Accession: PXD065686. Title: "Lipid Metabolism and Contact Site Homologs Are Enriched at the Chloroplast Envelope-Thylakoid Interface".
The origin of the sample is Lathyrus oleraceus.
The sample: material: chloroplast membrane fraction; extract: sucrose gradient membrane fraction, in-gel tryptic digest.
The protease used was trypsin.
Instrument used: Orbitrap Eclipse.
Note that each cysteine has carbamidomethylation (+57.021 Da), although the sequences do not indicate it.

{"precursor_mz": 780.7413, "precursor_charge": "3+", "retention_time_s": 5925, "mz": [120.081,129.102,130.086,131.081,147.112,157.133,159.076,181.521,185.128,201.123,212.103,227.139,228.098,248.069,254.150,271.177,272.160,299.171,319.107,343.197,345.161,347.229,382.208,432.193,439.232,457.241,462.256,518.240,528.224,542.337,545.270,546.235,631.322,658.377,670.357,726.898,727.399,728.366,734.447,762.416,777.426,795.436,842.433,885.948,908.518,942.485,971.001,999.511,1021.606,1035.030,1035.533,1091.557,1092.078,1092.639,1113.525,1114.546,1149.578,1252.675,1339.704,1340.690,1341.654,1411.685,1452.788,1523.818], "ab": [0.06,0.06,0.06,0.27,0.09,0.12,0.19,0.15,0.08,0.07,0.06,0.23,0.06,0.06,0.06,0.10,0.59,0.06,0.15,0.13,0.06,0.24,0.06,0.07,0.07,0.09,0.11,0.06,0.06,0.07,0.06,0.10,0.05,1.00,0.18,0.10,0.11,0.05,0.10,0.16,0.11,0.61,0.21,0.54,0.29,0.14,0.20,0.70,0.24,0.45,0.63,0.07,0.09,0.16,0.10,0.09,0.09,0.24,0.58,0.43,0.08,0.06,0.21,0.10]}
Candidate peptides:
* SALAGGLSCALSCALLHPVDSIK (99%)
Formula: C100H170N28O32S2
Precursor error: +1.8 ppm
Bond coverage: 19 of 22
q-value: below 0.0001
From protein: EF-hand domain-containing protein (KIW84_065015, A0A9D4WFK9)
Residues: 527-549
Taxon: Pisum sativum
Observed mass: 2339.202 Da
Peak assignments:
ion	m/z
y1 +K	147.112
y3 +SI	347.229
y4 +D	462.256
y6 +PV	658.377
y7 +H	795.436
y8 +L	908.518
y9 +L	1021.606
y10 +A	1092.639
y11 +C	1252.675
y12 +S	1339.704
y12 2+	670.357
y13 +L	1452.788
y13 2+	726.898
y14 +A	1523.818
y14 2+	762.416
y15 2+ +C	842.433
y16 2+ +S	885.948
y17 2+ +L	942.485
y18 2+ +G	971.001
y19 2+ +G	999.511
y20 2+ +A	1035.030
b2 +SA	159.076
b3 +L	272.160
b4 +A	343.197
b6 +GG	457.241
y1-H2O	129.102
y1-NH3	130.086
y7-H2O	777.426
b3-H2O	254.150
b5-H2O	382.208
b6-H2O	439.232
a2	131.081
AL-CO internal	157.133
AL internal	185.128
LS internal	201.123
SC internal	248.069
LAGG internal	299.171
SCA internal	319.107
CAL internal	345.161
LSCA internal	432.193
y13 2+ isotope	727.399
y20 2+ isotope	1035.533